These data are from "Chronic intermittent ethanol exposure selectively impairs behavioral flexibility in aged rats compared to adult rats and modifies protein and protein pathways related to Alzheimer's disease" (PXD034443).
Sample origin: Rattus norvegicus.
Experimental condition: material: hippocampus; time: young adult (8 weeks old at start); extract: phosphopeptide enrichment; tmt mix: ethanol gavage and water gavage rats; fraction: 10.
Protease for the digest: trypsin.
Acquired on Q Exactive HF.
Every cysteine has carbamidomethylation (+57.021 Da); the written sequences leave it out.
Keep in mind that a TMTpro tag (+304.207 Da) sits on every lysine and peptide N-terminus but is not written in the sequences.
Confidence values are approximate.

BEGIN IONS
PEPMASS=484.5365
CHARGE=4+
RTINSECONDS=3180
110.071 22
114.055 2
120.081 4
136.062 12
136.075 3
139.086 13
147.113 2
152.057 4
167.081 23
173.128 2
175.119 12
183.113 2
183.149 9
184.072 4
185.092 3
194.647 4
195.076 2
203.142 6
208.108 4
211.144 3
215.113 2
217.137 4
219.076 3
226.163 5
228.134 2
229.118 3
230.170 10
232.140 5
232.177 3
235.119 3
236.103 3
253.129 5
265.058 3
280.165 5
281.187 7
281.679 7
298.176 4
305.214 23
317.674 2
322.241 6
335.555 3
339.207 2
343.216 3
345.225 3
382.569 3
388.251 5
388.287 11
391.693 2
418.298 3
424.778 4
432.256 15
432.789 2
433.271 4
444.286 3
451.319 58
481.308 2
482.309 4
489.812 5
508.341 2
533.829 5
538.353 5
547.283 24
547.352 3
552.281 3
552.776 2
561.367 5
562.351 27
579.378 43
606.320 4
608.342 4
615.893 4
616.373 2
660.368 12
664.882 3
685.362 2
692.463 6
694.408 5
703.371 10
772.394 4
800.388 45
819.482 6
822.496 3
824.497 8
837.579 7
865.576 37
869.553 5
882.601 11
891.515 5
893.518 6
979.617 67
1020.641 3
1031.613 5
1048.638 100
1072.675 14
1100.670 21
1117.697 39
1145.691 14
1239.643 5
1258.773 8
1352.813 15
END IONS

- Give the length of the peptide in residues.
  Peptide length = 8 residues.

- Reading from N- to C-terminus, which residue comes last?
  Residue: lysine (K).

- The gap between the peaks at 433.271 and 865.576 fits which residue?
  With a residue mass of 432.302, lysine (K) with a TMTpro tag matches the gap of 432.305.

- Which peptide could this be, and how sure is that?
  QKNS(+79.97)PLQK
Estimated confidence: secure

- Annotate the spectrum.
  226.16 [y1++] | 281.68 [y2-NH3++] | 305.21 [whole tag] | 424.78 [b2-NH3++] | 433.27 [b1] | 451.32 [y1] | 481.31 [b3-H2O++] | 561.37 [y2-H2O] | 562.35 [y2-NH3] | 579.38 [y2] | 692.46 [y3] | 837.58 [a2] | 865.58 [b2] | 979.62 [b3] | 1048.64 [b4-H3PO4] | 1145.69 [b5-H3PO4] | 1258.77 [b6-H3PO4]

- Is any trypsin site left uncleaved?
  1: after K2.

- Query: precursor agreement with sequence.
  Theoretical m/z 484.5366; mass error -0.2 ppm.